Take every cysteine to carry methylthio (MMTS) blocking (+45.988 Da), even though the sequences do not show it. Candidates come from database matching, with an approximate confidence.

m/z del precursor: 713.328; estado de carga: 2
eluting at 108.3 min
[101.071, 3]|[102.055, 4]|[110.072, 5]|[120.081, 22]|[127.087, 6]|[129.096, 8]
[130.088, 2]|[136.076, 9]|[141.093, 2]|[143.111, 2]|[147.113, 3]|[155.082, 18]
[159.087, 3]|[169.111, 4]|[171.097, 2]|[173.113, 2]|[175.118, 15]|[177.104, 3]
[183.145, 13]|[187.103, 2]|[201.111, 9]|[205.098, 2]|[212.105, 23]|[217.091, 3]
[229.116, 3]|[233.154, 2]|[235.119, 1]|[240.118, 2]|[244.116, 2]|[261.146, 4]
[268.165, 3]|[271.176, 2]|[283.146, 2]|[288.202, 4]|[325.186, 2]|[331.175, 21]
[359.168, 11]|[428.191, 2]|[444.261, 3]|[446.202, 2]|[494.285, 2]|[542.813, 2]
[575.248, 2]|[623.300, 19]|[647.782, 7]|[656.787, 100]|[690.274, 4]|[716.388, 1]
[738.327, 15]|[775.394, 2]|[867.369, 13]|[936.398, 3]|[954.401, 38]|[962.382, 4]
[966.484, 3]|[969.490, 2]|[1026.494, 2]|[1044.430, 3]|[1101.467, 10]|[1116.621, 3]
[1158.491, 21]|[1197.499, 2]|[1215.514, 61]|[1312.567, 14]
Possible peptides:
* IPGGFSEDSCVLR (confidence 0.99)
Elemental formula: C60H96N16O20S2
Explained intensity: 75%
Cleavages seen: 10 of 12
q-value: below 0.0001
Residues the ladder does not order: S9-V11
Peak assignments:
[101.071, 3] [?]|[102.055, 4] [imm E]|[110.072, 5] [?]|[120.081, 22] [imm F]|[127.087, 6] [int(PG-CO)]|[129.096, 8] [?]
[130.088, 2] [?]|[136.076, 9] [?]|[141.093, 2] [?]|[143.111, 2] [?]|[147.113, 3] [?]|[155.082, 18] [int(PG)]
[159.087, 3] [?]|[169.111, 4] [?]|[171.097, 2] [?]|[173.113, 2] [?]|[175.118, 15] [y1]|[177.104, 3] [int(GF-CO)]
[183.145, 13] [?]|[187.103, 2] [?]|[201.111, 9] [?]|[205.098, 2] [int(GF)]|[212.105, 23] [int(PGG)]|[217.091, 3] [?]
[229.116, 3] [?]|[233.154, 2] [?]|[235.119, 1] [?]|[240.118, 2] [?]|[244.116, 2] [?]|[261.146, 4] [?]
[268.165, 3] [b3]|[271.176, 2] [y2-NH3]|[283.146, 2] [?]|[288.202, 4] [y2]|[325.186, 2] [b4]|[331.175, 21] [?]
[359.168, 11] [int(PGGF)]|[428.191, 2] [?]|[444.261, 3] [?]|[446.202, 2] [int(PGGFS)]|[494.285, 2] [?]|[542.813, 2] [?]
[575.248, 2] [int(PGGFSE)]|[623.300, 19] [y5]|[647.782, 7] [y12-H2O++]|[656.787, 100] [y12++]|[690.274, 4] [?]|[716.388, 1] [?]
[738.327, 15] [y6]|[775.394, 2] [?]|[867.369, 13] [y7]|[936.398, 3] [y8-H2O]|[954.401, 38] [y8]|[962.382, 4] [?]
[966.484, 3] [?]|[969.490, 2] [?]|[1026.494, 2] [?]|[1044.430, 3] [?]|[1101.467, 10] [y9]|[1116.621, 3] [?]
[1158.491, 21] [y10]|[1197.499, 2] [y11-H2O]|[1215.514, 61] [y11]|[1312.567, 14] [y12]

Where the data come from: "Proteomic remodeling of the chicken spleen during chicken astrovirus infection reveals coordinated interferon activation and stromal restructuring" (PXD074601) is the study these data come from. The specimen is from Gallus gallus. Experimental condition: strain: specific-pathogen-free White Leghorn; material: spleen; time: 4 days post-infection. Protein cleavage by trypsin. Spectrometer: Q Exactive.